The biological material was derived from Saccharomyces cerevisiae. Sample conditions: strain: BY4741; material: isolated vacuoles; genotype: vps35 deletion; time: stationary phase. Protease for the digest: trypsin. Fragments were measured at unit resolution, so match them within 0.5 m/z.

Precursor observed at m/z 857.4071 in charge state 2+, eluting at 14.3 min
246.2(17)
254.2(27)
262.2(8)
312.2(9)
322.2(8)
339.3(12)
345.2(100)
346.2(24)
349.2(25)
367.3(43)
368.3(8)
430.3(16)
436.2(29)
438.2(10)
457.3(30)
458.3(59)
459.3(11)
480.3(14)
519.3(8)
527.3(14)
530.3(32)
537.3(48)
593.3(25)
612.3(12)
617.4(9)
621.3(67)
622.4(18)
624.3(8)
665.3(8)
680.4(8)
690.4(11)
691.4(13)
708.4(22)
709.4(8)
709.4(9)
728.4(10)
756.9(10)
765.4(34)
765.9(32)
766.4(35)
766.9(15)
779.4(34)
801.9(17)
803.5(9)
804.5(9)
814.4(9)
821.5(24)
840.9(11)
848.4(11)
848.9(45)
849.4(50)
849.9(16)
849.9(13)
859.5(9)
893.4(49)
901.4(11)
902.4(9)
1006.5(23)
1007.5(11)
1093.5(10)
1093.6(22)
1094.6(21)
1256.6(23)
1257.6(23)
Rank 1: LAC[+57.0215]IYSLNNQTSSDK (confidence 0.99)
Modified residues: carbamidomethylation on C3; Formula: C71H116N20O27S; Theoretical neutral mass: 1712.8039 Da; Precursor mass error: -2.5 ppm; Explained intensity: 52%; Bonds covered: 12 of 14; Protein: Vacuolar protein sorting-associated protein 45 (VPS45, P38932); Organism: Saccharomyces cerevisiae; Stretches of unproven order: L1-A2, D14-K15
Peaks accounted for: 345.2: b(3), 621.3: b(5), 458.3: b(4), 893.4: y(8), 537.3: y(5), 779.4: y(7), 765.4: y(13)(2+), 436.2: y(4), 593.3: a(5), 349.2: y(3), 821.5: b(7), 1006.5: y(9), 1256.6: y(11), 708.4: b(6), 1093.6: y(10), 622.4: b(5) M+1, 430.3: a(4), 1007.5: y(9) M+1, 459.3: b(4) M+1, 848.4: precursor-18(2+), 690.4: b(6)-18, 803.5: b(7)-18, 665.3: y(6), 709.4: b(6) M+1, 519.3: y(5)-18, 262.2: y(2), 680.4: a(6)